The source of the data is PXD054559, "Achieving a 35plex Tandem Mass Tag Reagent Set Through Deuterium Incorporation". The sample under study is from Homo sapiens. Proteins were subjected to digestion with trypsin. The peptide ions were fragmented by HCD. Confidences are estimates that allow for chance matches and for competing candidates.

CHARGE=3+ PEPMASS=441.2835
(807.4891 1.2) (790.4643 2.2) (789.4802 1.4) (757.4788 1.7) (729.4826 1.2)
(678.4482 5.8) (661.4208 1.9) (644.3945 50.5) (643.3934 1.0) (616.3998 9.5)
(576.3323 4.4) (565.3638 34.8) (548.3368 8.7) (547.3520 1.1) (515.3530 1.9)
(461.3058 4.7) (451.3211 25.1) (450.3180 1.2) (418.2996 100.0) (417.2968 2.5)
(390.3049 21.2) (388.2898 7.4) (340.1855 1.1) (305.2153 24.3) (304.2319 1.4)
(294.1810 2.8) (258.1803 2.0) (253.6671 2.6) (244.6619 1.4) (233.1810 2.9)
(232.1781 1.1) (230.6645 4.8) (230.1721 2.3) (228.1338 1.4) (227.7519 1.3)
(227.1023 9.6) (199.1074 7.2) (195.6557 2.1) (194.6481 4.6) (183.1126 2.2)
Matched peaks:
451.3211 y1+ +K(+304.21)
565.3638 y3+ +GG
678.4482 y4+ +L
807.4891 y5+ +E
418.2996 b1+ +(+304.21)-I
515.3530 b2+ +P
644.3945 b3+ +E
757.4788 b4+ +L
547.3520 y3-H2O+
548.3368 y3-NH3+
661.4208 y4-NH3+
789.4802 y5-H2O+
790.4643 y5-NH3+
390.3049 a1+
616.3998 a3+
729.4826 a4+
199.1074 int PE-CO
227.1023 int PE
228.1338 int LGG
340.1855 int PEL
305.2153 whole tag
First choice: (+304.21)-IPELGGK(+304.21) (confident)
PTMs: a TMTpro tag on the N-terminus and a TMTpro tag on K7 | Monoisotopic mass: 1320.8262 Da | Backbone bonds with an ion: 5 of 6 | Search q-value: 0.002 | From protein: Histone-lysine N-methyltransferase 2C (KMT2C, Q8NEZ4) | Location: 1512-1518 | Order not fixed by the main ion series: none